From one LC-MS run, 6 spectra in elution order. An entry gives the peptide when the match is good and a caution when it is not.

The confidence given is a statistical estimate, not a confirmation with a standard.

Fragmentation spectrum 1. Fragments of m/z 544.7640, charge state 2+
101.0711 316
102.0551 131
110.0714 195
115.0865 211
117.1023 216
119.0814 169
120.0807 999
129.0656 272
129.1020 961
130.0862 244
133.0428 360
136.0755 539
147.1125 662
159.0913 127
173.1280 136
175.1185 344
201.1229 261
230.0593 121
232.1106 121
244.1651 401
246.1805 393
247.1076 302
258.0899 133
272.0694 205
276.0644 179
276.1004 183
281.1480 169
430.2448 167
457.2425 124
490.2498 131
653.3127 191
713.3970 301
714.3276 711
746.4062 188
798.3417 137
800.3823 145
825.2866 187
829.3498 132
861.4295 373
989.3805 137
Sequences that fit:
1) C(cam)SQPSVWPK: more likely than not, 80%
2) something else: less likely, 20%
Interpreted peaks:
y1	147.1125
y2	244.1651
y3	430.2448
y6	713.3970
y1-H2O	129.1020
y1-NH3	130.0862
b2-H2O	230.0593
a1	133.0428
Q immonium	101.0711
W immonium	159.0913

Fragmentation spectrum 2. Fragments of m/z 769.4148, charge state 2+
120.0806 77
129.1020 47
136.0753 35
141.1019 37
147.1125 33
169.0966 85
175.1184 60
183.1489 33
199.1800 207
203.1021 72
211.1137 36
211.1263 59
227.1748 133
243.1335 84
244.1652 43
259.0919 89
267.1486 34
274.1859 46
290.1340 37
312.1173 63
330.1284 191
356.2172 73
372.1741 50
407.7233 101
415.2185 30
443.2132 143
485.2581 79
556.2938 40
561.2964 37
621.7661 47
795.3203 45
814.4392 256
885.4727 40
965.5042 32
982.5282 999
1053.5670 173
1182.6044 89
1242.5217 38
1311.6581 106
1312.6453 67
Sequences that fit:
1) LLEENIEHQTIAK: more likely than not, 80%
2) something else: less likely, 20%
Interpreted peaks:
y1	147.1125
y9	1053.5670
y10	1182.6044
y11	1311.6581
b2	227.1748
b3	356.2172
b4	485.2581
y1-H2O	129.1020
a2	199.1800
int(LEE)	372.1741

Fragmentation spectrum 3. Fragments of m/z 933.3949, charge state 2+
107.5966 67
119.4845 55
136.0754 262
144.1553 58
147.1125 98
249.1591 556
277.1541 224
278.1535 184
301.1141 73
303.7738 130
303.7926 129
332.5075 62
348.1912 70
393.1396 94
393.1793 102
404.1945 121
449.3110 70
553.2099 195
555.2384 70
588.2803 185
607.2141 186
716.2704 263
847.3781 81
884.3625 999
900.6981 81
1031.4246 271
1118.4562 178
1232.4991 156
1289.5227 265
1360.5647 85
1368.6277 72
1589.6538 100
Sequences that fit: unassigned

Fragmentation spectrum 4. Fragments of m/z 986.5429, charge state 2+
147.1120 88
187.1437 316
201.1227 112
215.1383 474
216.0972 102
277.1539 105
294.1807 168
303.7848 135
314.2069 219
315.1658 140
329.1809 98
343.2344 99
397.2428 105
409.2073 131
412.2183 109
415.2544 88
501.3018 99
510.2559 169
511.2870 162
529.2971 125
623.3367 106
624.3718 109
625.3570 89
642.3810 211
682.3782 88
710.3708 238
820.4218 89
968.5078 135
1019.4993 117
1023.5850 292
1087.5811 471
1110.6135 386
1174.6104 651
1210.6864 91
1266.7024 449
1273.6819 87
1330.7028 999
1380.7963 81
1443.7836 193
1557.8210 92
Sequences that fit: unidentified

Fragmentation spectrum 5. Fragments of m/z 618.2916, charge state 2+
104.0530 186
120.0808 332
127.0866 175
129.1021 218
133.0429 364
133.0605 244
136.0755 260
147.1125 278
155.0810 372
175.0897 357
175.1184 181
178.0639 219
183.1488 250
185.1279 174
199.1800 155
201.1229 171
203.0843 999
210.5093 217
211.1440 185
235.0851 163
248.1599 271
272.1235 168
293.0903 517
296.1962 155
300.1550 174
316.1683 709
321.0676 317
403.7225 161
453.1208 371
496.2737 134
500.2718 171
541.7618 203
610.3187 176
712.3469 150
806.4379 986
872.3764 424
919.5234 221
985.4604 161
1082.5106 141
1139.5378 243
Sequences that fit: unknown

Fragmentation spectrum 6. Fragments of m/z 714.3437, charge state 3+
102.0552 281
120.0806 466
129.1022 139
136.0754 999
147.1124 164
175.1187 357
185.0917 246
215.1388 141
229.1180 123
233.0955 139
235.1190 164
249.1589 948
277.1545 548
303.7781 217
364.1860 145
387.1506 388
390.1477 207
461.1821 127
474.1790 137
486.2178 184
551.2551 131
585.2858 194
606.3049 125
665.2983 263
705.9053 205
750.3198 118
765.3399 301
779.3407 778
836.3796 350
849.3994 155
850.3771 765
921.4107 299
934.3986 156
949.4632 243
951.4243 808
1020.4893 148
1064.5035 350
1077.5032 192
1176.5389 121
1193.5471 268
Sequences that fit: not identified

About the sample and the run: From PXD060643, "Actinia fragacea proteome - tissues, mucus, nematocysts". This one is from Actinia fragacea. Recorded for this sample: material: nematocysts; extract: SDT buffer protein extract, trypsin digest. Protease: trypsin. The experiment used Q Exactive HF as its mass spectrometer.